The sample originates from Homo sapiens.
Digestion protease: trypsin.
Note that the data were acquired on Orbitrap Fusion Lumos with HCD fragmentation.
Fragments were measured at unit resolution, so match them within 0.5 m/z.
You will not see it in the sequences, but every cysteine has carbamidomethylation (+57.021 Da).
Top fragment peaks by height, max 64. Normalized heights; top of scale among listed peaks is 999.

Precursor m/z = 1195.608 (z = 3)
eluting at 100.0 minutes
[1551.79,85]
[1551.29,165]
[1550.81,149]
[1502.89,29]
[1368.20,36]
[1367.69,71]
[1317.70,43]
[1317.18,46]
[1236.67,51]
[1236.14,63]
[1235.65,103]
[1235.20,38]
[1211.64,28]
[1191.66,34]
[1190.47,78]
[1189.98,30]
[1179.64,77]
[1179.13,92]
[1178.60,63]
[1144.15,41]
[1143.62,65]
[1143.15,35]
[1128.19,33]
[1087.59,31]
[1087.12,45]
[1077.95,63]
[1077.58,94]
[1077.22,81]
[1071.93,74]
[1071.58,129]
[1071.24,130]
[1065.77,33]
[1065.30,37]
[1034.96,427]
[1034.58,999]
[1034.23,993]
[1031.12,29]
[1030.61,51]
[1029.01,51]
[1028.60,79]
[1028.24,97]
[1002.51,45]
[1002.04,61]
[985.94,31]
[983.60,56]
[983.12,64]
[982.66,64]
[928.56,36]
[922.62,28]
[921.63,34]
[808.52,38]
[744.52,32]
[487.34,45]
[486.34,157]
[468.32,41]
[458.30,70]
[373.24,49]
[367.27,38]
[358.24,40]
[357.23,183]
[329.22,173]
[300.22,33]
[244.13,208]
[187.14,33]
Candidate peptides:
1) DAGIEPGPDTYLALLNAYAEKGDIDHVKQTLEK | 90%
PTMs: none; Calculated monoisotopic mass: 3583.8046 Da; Intensity explained: 35%; Neutral mass: 3583.802 Da; Order not fixed by the main ion series: D1-A2, P6-Y11, L14-D25, H26-K33
Peak labels:
1034.23: y28+++
244.13: b3
357.23: b4
329.22: a4
486.34: b5
1077.22: y29+++
458.30: a5
982.66: y8
1178.60: y21++
487.34: b5 isotope
468.32: b5-H2O
358.24: b4 isotope
1235.20: y22++
1143.15: y20++
187.14: b2
1211.64: b12-H2O